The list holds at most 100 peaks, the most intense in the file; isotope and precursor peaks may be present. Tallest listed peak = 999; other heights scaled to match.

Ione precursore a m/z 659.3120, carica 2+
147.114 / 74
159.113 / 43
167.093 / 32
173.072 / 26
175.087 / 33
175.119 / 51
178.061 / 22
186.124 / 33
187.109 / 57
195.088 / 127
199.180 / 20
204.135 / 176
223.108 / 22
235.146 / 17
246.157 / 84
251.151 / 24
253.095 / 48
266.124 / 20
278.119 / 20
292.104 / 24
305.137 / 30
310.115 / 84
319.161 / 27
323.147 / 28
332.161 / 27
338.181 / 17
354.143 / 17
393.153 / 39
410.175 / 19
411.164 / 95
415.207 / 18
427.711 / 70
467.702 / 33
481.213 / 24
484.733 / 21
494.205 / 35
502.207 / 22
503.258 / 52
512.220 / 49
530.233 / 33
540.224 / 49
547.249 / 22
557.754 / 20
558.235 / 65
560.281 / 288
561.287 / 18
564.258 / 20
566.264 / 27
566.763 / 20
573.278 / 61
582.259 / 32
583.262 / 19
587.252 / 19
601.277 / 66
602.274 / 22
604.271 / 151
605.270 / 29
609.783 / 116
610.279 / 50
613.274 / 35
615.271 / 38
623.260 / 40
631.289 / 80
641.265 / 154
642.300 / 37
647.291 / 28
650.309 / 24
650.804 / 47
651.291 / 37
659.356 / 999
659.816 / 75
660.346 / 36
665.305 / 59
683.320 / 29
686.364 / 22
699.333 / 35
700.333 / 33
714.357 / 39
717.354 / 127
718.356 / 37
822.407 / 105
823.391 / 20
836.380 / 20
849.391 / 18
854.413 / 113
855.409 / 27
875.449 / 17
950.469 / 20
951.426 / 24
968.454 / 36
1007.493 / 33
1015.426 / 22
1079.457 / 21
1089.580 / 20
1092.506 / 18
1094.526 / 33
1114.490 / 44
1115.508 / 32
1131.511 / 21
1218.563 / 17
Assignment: VSYNHLGNNDGK
Conf.: 99%
Modifications: none; Molecular formula: C55H84N18O20; Theoretical neutral mass: 1316.6109 Da; Matched intensity: 30%; Backbone bonds with an ion: 10 of 11; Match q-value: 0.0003; Neutral mass: 1316.609 Da; Specificity: one end was not made by the enzyme
Fragment assignments:
- y1, 147.114
- y2, 204.135
- y3, 319.161
- y5, 547.249
- y6, 604.271
- y7, 717.354
- y8, 854.413
- y8^2+, 427.711
- y9, 968.454
- y9^2+, 484.733
- y10, 1131.511
- y10^2+, 566.264
- y11, 1218.563
- y11^2+, 609.783
- b2, 187.109
- b5, 601.277
- b6, 714.357
- b10, 1114.490
- b10^2+, 557.754
- y2-H2O, 186.124
- y6-NH3, 587.252
- y9-NH3, 951.426
- b3-H2O, 332.161
- a2, 159.113
- a5, 573.278
- a6, 686.364
- precursor-H2O^2+, 650.309
- precursor-NH3^2+, 650.804
- internal SYNH, 502.207
- y10^2+ iso1, 566.763
- y6 iso1, 605.270
- y7 iso1, 718.356
- y8 iso1, 855.409

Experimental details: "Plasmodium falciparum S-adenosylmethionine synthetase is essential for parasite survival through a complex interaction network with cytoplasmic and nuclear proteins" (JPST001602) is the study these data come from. Recorded for this sample: organism: Plasmodium falciparum; strain: NF54; extract: streptavidin pull-down of biotinylated proteins; method: nanoLC-MS/MS Orbitrap Exploris 480 DDA positive mode. The proteins underwent trypsin digestion. Fragmentation was carried out by HCD.